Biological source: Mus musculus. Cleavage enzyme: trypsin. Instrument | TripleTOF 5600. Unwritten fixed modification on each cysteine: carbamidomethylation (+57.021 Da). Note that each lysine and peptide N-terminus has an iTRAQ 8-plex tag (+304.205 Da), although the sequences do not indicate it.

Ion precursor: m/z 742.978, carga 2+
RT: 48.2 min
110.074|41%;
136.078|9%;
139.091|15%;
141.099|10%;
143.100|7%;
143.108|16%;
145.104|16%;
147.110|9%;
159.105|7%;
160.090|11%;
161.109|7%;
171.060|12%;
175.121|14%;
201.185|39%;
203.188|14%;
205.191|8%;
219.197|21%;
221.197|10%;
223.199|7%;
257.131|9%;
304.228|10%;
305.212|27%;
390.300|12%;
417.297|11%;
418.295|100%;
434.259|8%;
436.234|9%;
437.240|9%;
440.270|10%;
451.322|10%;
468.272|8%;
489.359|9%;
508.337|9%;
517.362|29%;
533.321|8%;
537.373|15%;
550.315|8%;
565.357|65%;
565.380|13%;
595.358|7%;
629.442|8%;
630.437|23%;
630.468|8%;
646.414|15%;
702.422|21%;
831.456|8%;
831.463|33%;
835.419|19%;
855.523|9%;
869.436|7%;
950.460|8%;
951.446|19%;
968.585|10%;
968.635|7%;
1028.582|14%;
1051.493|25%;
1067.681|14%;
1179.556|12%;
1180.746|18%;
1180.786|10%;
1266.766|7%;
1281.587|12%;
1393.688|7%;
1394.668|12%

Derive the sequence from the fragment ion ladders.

With a charge of 2+, the precursor at m/z 742.978 amounts to 1483.941 Da as a neutral molecule.

The y-ion series, read from the C-terminus, with a start of 19.018 (water plus a proton):
y1 451.322: +432.304 = K(+304.21)
y2 508.337: +57.015 = G
y? 855.523: +347.186 = a stretch that the mass alone does not identify
y? 1067.681: +212.158 = tentatively L/I + V, order unknown
Subtract the last y ion from the whole peptide (MH+): 417.27 = L/I with the terminal +304.21

b ions: N-terminus first, starting mass one proton (1.007):
b1 418.295: +417.288 = L/I with the terminal +304.21
b2 517.362: +99.067 = V
b3 630.437: +113.075 = L/I

That gives LVL[347.186 Da]GK; these steps do not settle the rest. L = Leu or Ile.

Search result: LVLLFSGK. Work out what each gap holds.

LFS accounts for the 347.186 gap (calc. 347.185).
The whole peptide comes to 1483.959 Da, against 1483.941 measured.

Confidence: very likely
Peaks accounted for: 305.212 -> tag ion, 390.300 -> a1, 418.295 -> b1, 451.322 -> y1, 508.337 -> y2, 517.362 -> b2, 630.437 -> b3, 855.523 -> y5, 1067.681 -> y7